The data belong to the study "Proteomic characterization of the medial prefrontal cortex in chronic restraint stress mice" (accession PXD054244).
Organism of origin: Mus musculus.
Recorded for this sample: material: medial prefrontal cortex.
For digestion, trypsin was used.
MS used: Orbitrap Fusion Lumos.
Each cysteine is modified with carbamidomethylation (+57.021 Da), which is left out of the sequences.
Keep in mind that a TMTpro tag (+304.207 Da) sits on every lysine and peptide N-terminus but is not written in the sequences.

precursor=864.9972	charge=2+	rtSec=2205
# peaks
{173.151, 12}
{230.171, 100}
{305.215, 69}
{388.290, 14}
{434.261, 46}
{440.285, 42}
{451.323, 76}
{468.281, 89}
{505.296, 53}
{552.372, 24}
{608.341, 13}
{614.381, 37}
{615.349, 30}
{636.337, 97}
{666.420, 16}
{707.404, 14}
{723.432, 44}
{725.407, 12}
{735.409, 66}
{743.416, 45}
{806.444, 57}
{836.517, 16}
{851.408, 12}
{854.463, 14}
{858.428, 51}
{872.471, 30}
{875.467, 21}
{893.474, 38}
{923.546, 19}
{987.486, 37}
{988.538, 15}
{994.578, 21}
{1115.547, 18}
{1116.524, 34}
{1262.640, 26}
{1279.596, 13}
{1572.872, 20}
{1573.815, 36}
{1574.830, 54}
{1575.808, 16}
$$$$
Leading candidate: EAMVASLGNTK (99%)
PTMs: only the fixed ones; Elemental formula: C62[13C]14H131N15[15N]4O23S; Calculated monoisotopic mass: 1727.9737 Da; Mass error: +3.6 ppm; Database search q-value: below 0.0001; Organism: Mus musculus
Peaks accounted for: 451.323 -> y1, 552.372 -> y2, 666.420 -> y3, 723.432 -> y4, 836.517 -> y5, 923.546 -> y6, 994.578 -> y7, 434.261 -> b1, 505.296 -> b2, 636.337 -> b3, 735.409 -> b4, 806.444 -> b5, 893.474 -> b6, 875.467 -> b6-H2O, 988.538 -> b7-H2O, 608.341 -> a3, 305.215 -> cleaved tag